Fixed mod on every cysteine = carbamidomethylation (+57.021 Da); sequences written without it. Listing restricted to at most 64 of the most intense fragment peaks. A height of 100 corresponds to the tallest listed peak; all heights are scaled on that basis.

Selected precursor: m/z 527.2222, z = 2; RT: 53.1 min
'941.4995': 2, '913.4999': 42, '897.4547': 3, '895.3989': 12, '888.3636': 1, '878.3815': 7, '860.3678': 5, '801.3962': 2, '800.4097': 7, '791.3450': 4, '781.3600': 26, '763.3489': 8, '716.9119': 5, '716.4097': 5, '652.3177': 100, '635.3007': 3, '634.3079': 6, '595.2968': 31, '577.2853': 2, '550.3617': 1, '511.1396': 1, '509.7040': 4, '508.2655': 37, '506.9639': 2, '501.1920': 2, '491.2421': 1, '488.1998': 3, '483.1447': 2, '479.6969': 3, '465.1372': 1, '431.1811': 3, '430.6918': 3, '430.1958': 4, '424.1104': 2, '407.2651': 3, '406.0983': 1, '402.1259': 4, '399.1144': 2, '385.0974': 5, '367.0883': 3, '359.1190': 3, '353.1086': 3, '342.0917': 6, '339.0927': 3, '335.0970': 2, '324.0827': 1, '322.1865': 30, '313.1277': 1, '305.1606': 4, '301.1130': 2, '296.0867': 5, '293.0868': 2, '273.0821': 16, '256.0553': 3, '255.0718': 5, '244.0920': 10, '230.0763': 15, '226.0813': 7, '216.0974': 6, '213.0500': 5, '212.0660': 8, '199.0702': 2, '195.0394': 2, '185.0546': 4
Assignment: [Carbamyl]-DNEGSWFR 0.99
PTMs: carbamylation on the N-terminus
Elemental formula: C45H60N14O16
Error: -1.3 ppm
Protein: Protein NipSnap homolog 1 (NIPSNAP1, Q9BPW8)
Residues: 38-45
Observed mass: 1052.430 Da
What each peak is: 652.3177 is y5, 508.2655 is y3, 595.2968 is y4, 322.1865 is y2, 781.3600 is y6, 273.0821 is b2, 895.3989 is y7, 244.0920 is internal NE, 763.3489 is y6-H2O, 878.3815 is y7-NH3, 226.0813 is internal NE-H2O, 216.0974 is internal NE-CO, 634.3079 is y5-H2O, 385.0974 is b3-NH3, 255.0718 is b2-H2O, 305.1606 is y2-NH3, 402.1259 is b3, 256.0553 is b2-NH3, 301.1130 is internal NEG, 577.2853 is y4-H2O, 491.2421 is y3-NH3

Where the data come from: The biological source of the sample is Homo sapiens. Digestion of the proteins employed trypsin. Fragmentation method: HCD.